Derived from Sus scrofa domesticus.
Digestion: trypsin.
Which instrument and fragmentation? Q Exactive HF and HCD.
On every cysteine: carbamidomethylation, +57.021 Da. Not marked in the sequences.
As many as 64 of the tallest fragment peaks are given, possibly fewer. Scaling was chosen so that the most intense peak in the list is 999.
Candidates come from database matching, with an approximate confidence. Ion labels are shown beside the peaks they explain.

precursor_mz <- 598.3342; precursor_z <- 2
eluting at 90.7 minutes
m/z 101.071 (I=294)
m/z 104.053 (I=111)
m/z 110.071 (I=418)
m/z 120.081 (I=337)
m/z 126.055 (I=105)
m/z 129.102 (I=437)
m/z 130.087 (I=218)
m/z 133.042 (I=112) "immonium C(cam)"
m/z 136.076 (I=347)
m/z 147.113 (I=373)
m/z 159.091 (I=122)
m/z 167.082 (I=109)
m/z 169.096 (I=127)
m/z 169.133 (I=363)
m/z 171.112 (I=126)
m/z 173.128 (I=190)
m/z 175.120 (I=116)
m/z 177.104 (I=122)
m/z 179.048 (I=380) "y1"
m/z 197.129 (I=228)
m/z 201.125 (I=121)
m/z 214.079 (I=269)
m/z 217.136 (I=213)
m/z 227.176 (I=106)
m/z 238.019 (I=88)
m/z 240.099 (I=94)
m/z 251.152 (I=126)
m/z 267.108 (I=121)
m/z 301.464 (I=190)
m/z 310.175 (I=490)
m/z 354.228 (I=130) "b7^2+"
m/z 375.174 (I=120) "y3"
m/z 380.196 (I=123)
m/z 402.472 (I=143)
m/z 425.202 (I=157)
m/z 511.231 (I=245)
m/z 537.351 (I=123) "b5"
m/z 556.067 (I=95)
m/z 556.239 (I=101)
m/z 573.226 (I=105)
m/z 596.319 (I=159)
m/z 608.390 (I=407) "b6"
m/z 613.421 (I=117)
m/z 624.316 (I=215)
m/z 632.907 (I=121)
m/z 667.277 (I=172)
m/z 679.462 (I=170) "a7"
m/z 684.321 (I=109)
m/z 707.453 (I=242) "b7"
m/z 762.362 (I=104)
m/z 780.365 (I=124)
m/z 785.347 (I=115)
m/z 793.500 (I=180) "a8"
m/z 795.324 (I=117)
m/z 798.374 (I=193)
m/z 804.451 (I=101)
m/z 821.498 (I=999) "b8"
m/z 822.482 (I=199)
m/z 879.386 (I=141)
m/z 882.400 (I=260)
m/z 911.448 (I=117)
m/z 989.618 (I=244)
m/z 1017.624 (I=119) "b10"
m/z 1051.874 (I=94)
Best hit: RGLPLAVNPVC [high, 98%]
Modified residues: only the fixed ones
Monoisotopic mass: 1194.6543 Da
Mass error: -0.4 ppm
Intensity explained: 24%
Cleavages seen: 5 of 10
Precursor neutral mass: 1194.654 Da
Stretches of unproven order: R1-L5, P9-V10